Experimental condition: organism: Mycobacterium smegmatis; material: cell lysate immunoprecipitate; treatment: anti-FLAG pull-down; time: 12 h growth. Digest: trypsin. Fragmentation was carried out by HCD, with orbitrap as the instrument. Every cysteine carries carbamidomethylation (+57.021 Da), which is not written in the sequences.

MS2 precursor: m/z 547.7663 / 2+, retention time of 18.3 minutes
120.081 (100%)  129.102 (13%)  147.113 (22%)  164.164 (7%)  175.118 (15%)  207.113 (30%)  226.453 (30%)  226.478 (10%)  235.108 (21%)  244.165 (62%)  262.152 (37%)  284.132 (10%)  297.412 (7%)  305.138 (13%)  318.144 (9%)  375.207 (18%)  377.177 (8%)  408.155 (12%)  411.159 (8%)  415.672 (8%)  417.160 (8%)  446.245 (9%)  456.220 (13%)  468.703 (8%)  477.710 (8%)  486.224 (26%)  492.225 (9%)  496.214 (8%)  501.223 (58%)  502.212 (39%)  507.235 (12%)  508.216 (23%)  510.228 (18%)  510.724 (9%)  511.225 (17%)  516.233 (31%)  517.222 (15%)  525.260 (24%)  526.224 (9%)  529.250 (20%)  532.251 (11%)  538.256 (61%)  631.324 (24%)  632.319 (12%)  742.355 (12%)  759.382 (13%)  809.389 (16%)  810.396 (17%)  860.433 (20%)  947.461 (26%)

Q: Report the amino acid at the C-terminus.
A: Lysine, i.e. K.

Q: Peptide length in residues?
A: The peptide has 10 residues.

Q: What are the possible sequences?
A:
- FSTQNAAMPK - 0.99

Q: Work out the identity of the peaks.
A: y(1)+ 147.113, y(2)+ 244.165, y(3)+ 375.207, y(4)+ 446.245, y(6)+ 631.324, y(7)+ 759.382, y(8)+ 860.433, y(9)+ 947.461, b(2)+ 235.108, y(1)-H2O+ 129.102, y(7)-NH3+ 742.355, b(3)-H2O+ 318.144, a(2)+ 207.113, imm(F) 120.081